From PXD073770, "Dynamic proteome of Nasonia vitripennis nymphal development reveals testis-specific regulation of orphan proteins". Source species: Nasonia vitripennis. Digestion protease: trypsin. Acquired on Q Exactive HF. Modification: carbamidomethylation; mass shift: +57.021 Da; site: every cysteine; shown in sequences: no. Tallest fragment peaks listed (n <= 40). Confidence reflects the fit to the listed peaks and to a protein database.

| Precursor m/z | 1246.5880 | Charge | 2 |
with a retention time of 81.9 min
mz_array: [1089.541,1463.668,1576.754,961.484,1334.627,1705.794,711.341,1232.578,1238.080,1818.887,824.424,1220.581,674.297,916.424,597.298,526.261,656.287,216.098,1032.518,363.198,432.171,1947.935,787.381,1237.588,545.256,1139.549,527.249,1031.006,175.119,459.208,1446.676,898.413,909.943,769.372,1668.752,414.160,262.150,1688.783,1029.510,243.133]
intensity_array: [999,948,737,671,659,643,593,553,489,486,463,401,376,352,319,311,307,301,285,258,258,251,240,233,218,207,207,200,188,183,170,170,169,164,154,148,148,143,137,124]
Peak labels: 175.119 = y1 +R; 262.150 = y2 +S; 363.198 = y3 +T; 526.261 = y4 +Y; 597.298 = y5 +A; 711.341 = y6 +N; 824.424 = y7 +L; 961.484 = y8 +H; 1032.518 = y9 +A; 1089.541 = y10 +G; 1220.581 = y11 +M; 1334.627 = y12 +N; 1463.668 = y13 +E; 1576.754 = y14 +I; 1705.794 = y15 +E; 1818.887 = y16 +L; 909.943 = y16++; 1947.935 = y17 +E; 1031.006 = y18++ +L; 216.098 = b2 +SQ; 432.171 = b4 +TD; 545.256 = b5 +L; 674.297 = b6 +E; 787.381 = b7 +L; 916.424 = b8 +E; 1029.510 = b9 +I; 1668.752 = b15; 414.160 = b4-H2O; 527.249 = b5-H2O; 656.287 = b6-H2O; 769.372 = b7-H2O; 898.413 = b8-H2O; 1237.588 = prec-H2O++; 1238.080 = prec-NH3++; 243.133 = int. LE; 459.208 = int. TDLE
Call: SQTDLELEIENMGAHLNAYTSR (prob. 99%)
Formula: C104H166N30O39S | Calculated monoisotopic mass: 2491.1649 Da | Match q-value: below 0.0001 | Protein: Mitochondrial-processing peptidase subunit beta (100115333, A0A7M6UG10) | Position in protein: 102-123 | Organism: Nasonia vitripennis | Precursor neutral mass: 2491.161 Da